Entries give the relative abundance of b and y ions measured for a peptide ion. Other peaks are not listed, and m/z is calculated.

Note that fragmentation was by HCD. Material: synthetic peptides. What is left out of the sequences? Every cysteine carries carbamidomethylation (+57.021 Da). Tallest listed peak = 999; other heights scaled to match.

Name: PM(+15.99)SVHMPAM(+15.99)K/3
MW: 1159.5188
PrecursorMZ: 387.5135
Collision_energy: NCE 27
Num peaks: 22
147.113 111 y1
231.623 218 y4++
245.095 74 b2
284.631 933 b5++
294.148 182 y2
297.143 44 y5++
332.127 68 b3
350.151 107 b6++
365.185 127 y3
365.672 100 y6++
398.678 24 b7++
415.207 24 y7++
431.196 303 b4
434.196 110 b8++
458.723 80 y8++
462.238 999 y4
507.714 10 b9++
532.240 91 y9++
568.255 682 b5
593.279 160 y5
699.295 62 b6
730.337 27 y6

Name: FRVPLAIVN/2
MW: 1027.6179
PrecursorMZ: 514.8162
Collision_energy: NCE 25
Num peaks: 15
133.061 343 y1
232.129 327 y2
304.177 6 b2
342.713 44 b6++
345.213 20 y3
399.255 238 b7++
403.245 16 b3
416.250 5 y4
448.789 92 b8++
613.382 31 b5
626.387 10 y6
684.419 350 b6
725.456 6 y7
797.503 999 b7
896.572 428 b8

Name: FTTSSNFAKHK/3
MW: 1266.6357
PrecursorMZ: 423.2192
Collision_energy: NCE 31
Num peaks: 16
147.113 406 y1
242.156 48 y4++
249.123 308 b2
284.172 370 y2
372.711 101 y6++
412.267 112 y3
416.227 244 y7++
459.743 538 y8++
483.304 207 y4
492.743 95 b9++
510.267 999 y9++
560.791 490 y10++
630.372 195 y5
744.415 121 y6
831.447 293 y7
918.479 340 y8

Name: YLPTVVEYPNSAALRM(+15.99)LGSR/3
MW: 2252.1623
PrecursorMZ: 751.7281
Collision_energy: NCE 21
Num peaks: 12
277.155 283 b2
574.324 108 b5
644.843 105 y12++
726.375 238 y13++
790.896 288 y14++
840.430 760 y15++
889.965 231 y16++
911.464 186 b16++
940.488 184 y17++
968.006 136 b17++
989.015 999 y18++
996.517 118 b18++

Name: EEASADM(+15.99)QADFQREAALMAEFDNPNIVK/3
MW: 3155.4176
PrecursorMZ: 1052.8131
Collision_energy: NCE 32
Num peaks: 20
147.113 371 y1
246.181 380 y2
259.092 789 b2
330.130 277 b3
359.265 151 y3
417.162 85 b4
570.361 999 y5
603.226 153 b6
684.404 632 y6
799.431 346 y7
883.868 83 b16++
946.499 471 y8
973.494 78 y17++
1047.028 98 y18++
1075.542 481 y9
1140.060 120 y20++
1146.579 746 y10
1277.607 599 y22++
1277.620 599 y11
1390.703 217 y12

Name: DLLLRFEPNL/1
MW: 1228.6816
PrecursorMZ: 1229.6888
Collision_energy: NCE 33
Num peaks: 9
229.118 510 b2
342.202 490 b3
343.198 505 y3
455.286 131 b4
611.388 221 b5
887.499 297 b7
888.494 999 y7
1098.594 70 b9
1114.662 92 y9

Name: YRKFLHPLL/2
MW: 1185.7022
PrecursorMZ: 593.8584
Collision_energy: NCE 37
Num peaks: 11
132.102 64 y1
245.186 365 y2
320.172 126 b2
342.239 401 y3
423.243 848 b6++
448.267 81 b3
471.769 253 b7++
528.311 126 b8++
595.335 73 b4
708.419 254 b5
845.478 999 b6

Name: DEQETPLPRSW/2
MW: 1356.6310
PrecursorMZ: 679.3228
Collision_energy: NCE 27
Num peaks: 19
205.097 8 y1
245.077 122 b2
292.129 15 y2
373.135 141 b3
378.214 30 y6++
428.737 12 y7++
448.230 24 y3
502.178 133 b4
545.283 415 y4
603.226 111 b5
658.367 34 y5
700.278 12 b6
755.420 999 y6
813.362 23 b7
856.468 293 y7
985.510 172 y8
1066.516 13 b9
1113.569 31 y9
1153.548 7 b10

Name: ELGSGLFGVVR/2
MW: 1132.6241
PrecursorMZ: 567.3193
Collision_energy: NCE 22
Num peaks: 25
175.119 122 y1
243.134 287 b2
274.187 269 y2
289.176 5 y5++
300.155 43 b3
345.719 15 y6++
373.256 62 y3
374.229 9 y7++
387.187 49 b4
417.745 54 y8++
430.277 674 y4
444.209 29 b5
446.256 125 y9++
502.798 64 y10++
557.293 67 b6
577.346 999 y5
690.430 180 y6
704.361 33 b7
747.451 464 y7
761.383 7 b8
834.483 128 y8
860.451 19 b9
891.505 736 y9
959.520 12 b10
1004.589 8 y10

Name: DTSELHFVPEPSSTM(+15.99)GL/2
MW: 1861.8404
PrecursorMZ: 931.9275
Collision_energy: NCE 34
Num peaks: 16
132.102 33 y1
189.123 47 y2
217.082 68 b2
336.159 292 y3
433.157 143 b4
437.206 108 y4
513.748 27 b9++
524.238 38 y5
546.241 108 b5
578.269 20 b10++
683.299 699 b6
708.323 432 y7
830.368 889 b7
929.436 999 b8
934.419 153 y9
1155.532 293 b10